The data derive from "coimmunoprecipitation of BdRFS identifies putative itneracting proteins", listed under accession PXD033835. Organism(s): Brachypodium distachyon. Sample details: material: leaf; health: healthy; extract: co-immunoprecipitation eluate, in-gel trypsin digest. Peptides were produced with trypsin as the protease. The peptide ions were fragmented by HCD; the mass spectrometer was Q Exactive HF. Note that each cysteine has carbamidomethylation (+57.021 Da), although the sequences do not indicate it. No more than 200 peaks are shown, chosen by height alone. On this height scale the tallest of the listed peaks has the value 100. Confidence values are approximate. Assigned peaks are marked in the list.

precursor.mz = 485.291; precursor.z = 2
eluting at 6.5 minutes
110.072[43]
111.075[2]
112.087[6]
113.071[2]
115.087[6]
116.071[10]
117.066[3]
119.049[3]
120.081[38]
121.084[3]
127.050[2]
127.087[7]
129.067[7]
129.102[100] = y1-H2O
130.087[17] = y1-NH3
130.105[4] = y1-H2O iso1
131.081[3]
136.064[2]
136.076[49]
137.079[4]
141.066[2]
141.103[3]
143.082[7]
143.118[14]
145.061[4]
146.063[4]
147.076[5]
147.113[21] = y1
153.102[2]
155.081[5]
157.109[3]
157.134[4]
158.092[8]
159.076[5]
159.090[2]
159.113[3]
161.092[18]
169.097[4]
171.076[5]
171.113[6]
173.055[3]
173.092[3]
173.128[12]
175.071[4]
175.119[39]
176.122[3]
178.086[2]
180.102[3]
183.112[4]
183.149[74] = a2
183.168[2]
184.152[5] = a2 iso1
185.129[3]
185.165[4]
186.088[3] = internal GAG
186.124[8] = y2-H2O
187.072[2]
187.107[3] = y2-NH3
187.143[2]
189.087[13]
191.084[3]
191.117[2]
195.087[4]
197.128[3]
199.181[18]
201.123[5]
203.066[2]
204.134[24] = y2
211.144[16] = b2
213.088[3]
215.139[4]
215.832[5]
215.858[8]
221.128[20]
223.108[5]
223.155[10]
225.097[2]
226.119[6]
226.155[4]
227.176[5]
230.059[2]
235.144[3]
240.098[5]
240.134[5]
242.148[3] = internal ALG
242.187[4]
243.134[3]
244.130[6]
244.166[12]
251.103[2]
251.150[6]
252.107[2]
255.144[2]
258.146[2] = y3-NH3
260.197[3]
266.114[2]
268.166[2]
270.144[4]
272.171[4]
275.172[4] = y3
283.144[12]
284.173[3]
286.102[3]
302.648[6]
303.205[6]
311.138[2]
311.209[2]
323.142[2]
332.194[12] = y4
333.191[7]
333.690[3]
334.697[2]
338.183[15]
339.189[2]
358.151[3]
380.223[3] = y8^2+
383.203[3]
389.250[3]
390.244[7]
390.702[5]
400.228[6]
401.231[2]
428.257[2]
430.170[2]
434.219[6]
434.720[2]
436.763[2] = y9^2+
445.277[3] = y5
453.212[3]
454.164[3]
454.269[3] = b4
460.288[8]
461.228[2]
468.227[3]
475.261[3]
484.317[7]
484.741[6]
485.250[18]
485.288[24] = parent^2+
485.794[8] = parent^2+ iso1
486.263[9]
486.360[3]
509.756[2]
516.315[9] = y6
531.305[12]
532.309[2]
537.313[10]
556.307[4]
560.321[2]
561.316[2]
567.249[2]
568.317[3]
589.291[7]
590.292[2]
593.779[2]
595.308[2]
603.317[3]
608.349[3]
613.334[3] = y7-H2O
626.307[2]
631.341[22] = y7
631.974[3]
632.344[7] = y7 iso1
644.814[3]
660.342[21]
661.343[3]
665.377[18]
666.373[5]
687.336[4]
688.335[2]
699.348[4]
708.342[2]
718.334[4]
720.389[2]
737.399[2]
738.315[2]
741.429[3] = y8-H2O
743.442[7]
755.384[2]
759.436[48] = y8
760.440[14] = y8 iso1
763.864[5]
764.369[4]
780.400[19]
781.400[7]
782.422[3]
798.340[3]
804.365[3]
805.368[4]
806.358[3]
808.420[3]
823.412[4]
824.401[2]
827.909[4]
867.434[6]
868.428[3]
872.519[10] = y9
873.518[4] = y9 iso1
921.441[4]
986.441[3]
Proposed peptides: {"PIKDALGAGK": "99%"}
Modifications: none | Formula: C43H76N12O13 | Theoretical neutral mass: 968.5655 Da | Share of listed intensity explained: 32% | Bonds covered: 9 of 9 | Peptide ends: one end was not made by the enzyme